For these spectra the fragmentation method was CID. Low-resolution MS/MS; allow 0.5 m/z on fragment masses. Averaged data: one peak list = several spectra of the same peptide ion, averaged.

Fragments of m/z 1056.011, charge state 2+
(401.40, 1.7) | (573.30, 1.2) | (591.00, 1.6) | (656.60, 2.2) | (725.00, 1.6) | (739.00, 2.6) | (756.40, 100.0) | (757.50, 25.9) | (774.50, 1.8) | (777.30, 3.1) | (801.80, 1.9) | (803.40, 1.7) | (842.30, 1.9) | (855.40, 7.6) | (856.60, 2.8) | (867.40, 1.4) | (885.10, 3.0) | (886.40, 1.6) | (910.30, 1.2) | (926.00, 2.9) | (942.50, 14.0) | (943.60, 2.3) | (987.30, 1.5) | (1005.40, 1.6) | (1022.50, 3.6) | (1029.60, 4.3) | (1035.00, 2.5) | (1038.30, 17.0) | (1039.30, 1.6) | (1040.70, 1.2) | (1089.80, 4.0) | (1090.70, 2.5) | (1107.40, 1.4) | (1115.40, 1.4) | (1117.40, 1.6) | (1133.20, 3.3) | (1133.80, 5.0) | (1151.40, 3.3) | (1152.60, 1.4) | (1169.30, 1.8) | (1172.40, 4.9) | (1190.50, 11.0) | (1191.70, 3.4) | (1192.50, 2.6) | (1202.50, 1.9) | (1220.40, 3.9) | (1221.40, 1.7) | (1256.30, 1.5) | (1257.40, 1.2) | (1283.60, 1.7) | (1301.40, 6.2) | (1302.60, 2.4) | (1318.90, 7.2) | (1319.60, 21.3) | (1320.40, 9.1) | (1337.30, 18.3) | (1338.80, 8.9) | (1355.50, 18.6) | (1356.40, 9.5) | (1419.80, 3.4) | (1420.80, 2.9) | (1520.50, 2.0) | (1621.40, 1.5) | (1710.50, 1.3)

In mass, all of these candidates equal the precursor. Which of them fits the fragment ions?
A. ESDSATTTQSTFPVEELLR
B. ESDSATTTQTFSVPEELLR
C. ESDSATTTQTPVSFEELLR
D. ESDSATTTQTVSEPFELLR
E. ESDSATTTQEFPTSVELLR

Option: B; peptide: ESDSATTTQTFSVPEELLR. Matches among the b and y ions: 10 for A, 16 for B, 10 for C, 12 for D and 8 for E.

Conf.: confident
Peaks accounted for: y6 756.40 | y6 iso1 757.50 | y7 855.40 | y7 iso1 856.60 | y8 942.50 | y8 iso1 943.60 | b10 1022.50 | y9 1089.80 | y9 iso1 1090.70 | b11-H2O 1151.40 | b11-H2O iso1 1152.60 | y10 1190.50 | y10 iso1 1191.70 | y11 1318.90 | b13 1355.50 | b13 iso1 1356.40 | y12 1419.80 | y12 iso1 1420.80